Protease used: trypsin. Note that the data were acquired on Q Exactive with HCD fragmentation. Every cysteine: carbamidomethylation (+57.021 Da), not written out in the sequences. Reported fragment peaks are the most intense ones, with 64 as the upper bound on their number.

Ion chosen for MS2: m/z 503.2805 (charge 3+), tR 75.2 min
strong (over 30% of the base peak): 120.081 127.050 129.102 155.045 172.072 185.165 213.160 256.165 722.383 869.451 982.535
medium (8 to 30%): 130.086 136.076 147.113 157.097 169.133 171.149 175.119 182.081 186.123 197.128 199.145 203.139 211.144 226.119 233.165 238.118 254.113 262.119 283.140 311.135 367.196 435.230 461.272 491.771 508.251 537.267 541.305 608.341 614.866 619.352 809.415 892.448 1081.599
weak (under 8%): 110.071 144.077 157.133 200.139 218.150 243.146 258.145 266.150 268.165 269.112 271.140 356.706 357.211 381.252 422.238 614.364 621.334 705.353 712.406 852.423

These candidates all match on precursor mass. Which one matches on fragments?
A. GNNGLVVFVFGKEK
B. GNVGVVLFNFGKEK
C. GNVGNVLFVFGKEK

Option B, GNVGVVLFNFGKEK.

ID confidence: very strong, 99%
Labelled peaks: y1 +K at 147.11 | y4 +GKE at 461.27 | y5 +F at 608.34 | y6 +N at 722.38 | y7 +F at 869.45 | y7^2 at 435.23 | y8 +L at 982.54 | y8^2 at 491.77 | y9 +V at 1081.60 | y9^2 at 541.31 | y11^2 +GV at 619.35 | b2 +GN at 172.07 | b3 +V at 271.14 | y1-18 at 129.10 | y1-17 at 130.09 | y2-18 at 258.15 | y6-17 at 705.35 | y7-17 at 852.42 | b2-17 at 155.05 | b3-17 at 254.11 | b4-17 at 311.14 | a2 at 144.08 | a3 at 243.15 | int(VG) at 157.10 | int(VV-28) at 171.15 | int(VL-28) at 185.17 | int(GK) at 186.12 | int(VV) at 199.15 | int(VL) at 213.16 | int(VGV) at 256.17 | int(FN) at 262.12 | imm F at 120.08